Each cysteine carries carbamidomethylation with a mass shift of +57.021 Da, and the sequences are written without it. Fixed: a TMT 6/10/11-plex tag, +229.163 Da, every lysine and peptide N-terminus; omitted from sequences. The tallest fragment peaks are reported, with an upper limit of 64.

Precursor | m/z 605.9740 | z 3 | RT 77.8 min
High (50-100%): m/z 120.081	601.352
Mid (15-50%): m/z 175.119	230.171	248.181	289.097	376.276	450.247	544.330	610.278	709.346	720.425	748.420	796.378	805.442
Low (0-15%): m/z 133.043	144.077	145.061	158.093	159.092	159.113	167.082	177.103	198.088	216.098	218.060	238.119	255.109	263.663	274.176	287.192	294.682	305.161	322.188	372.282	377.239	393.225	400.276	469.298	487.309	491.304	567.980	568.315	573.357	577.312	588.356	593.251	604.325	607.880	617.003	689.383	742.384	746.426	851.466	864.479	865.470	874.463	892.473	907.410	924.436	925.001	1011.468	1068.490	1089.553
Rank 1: GLSGGFGSQSVCGAFR [0.99]
Mods: only the fixed ones; Molecular formula: C75[13C]4H123N22[15N]O24S; Share of listed intensity explained: 77%; Backbone bonds with an ion: 15 of 15; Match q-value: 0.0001; Residues whose order the peaks leave open: none
Peak annotations:
- 120.081: F immonium
- 133.043: C(cam) immonium
- 145.061: int(SG)
- 158.093: y1-NH3
- 175.119: y1
- 198.088: int(SQ-H2O)
- 216.098: int(SQ)
- 218.060: int(CG)
- 230.171: cleaved tag
- 287.192: b1
- 289.097: int(CGA)
- 305.161: y2-NH3
- 322.188: y2
- 372.282: a2
- 393.225: y3
- 400.276: b2
- 450.247: y4
- 469.298: b3-H2O
- 487.309: b3
- 544.330: b4
- 573.357: a5
- 593.251: y5-NH3
- 601.352: b5
- 610.278: y5
- 709.346: y6
- 720.425: a6
- 748.420: b6
- 796.378: y7
- 805.442: b7
- 864.479: a8
- 874.463: b8-H2O
- 892.473: b8
- 907.410: y8-NH3
- 924.436: y8
- 1011.468: y9
- 1068.490: y10
- 1089.553: b10-H2O

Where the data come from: The sample derives from Mus musculus. Sample details: material: spinal cord, Triton X-100 insoluble fraction; extract: 0.5% Triton X-100 insoluble fraction. Digestion: trypsin. Instrument for these spectra: Orbitrap Fusion Lumos.